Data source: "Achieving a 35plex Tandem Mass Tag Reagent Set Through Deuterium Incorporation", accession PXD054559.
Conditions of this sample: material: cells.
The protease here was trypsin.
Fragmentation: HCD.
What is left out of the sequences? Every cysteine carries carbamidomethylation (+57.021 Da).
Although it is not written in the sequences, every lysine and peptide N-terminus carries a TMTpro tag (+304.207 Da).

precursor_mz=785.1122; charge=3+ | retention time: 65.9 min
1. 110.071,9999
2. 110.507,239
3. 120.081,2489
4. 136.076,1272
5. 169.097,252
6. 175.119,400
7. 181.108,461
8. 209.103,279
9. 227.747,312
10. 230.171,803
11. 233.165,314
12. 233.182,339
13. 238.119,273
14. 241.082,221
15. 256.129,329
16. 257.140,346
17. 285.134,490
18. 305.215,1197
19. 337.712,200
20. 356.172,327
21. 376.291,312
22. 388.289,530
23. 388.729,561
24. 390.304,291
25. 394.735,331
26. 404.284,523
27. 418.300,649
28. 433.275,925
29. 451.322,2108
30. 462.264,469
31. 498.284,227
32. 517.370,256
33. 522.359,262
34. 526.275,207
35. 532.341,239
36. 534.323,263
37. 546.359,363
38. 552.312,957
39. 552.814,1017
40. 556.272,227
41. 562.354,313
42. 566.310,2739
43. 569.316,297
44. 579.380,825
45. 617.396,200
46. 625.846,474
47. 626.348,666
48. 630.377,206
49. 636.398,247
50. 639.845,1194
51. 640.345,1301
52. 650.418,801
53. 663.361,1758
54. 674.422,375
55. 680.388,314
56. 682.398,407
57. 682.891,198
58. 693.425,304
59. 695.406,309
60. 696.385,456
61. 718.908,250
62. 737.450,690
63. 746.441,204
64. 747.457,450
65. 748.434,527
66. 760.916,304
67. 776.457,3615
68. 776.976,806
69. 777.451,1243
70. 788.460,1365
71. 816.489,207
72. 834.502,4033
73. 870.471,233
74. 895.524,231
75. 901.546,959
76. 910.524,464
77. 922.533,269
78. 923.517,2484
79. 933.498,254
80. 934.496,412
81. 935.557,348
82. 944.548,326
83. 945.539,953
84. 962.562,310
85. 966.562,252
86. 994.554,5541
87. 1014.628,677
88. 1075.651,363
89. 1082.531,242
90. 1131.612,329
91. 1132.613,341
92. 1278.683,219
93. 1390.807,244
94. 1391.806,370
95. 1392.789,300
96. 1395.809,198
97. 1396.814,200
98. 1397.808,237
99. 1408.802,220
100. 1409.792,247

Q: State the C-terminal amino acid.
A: Lysine, written K.

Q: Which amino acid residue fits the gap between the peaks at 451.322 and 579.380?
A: That is a gap of 128.058, so it matches glutamine (Q) (residue mass 128.059).

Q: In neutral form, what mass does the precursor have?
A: 2352.315 Da. Working: subtract the proton mass 1.00728 from the m/z, then multiply by 3.

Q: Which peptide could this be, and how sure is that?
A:
1) QTELFAHFIQPSAQK (secure, 99%)

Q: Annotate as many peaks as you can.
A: 110.07 is Imm-H; 120.08 is Imm-F; 181.11 is internal AH-CO; 209.10 is internal AH; 238.12 is internal PSA-H2O; 256.13 is internal PSA; 257.14 is internal HF-CO; 285.13 is internal HF; 305.22 is tag ion; 356.17 is internal FAH; 433.28 is b1; 451.32 is y1; 526.28 is internal HFIQ; 534.32 is b2; 562.35 is y2-NH3; 566.31 is b7^2; 579.38 is y2; 639.85 is b8^2; 640.35 is b8^2 M+1; 650.42 is y3; 663.36 is b3; 680.39 is y9^2; 696.39 is b9^2; 737.45 is y4; 776.46 is b4; 816.49 is y5-H2O; 834.50 is y5; 895.52 is a5; 923.52 is b5; 944.55 is y6-H2O; 945.54 is y6-NH3; 962.56 is y6; 966.56 is a6; 994.55 is b6; 1075.65 is y7; 1131.61 is b7; 1132.61 is b7 M+1; 1278.68 is b8

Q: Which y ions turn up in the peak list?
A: y1, y2, y3, y4, y5, y6, y7 and y9.

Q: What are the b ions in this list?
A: b1, b2, b3, b4, b5, b6, b7, b8 and b9.

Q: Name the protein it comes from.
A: SWI/SNF-related matrix-associated actin-dependent regulator of chromatin subfamily A member 1 (SMARCA1, P28370), residues 101 to 115.

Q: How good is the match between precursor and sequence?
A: From the calculated m/z, 785.1102, an error of +2.6 ppm follows.